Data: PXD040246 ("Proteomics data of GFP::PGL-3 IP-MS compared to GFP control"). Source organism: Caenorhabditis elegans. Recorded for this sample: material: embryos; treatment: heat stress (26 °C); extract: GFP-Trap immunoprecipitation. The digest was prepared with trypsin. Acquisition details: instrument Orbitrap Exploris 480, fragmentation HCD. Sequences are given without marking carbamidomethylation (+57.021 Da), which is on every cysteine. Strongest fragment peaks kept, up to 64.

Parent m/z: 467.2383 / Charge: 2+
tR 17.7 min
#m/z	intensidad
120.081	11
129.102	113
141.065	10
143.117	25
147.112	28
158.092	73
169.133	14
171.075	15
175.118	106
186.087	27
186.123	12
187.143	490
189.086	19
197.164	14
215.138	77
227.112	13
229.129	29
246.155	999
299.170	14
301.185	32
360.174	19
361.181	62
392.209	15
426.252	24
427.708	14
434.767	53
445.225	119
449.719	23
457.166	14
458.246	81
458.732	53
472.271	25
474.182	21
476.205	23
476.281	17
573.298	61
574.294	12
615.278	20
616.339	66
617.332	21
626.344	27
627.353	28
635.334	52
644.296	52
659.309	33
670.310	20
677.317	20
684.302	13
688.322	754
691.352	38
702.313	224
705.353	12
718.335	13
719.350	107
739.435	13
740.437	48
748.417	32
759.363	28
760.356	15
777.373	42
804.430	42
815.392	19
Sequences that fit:
1. RREMDAR (prob. 0.80)
2. other (prob. 0.20)
Measured neutral mass: 932.462 Da
Fragment ions: y1-NH3+ at 158.092, y1+ at 175.118, y2-NH3+ at 229.129, y2+ at 246.155, y3+ at 361.181, p-NH3++ at 458.732, b4+ at 573.298, b5-H2O+ at 670.310, b5+ at 688.322, b6+ at 759.363, y6+ at 777.373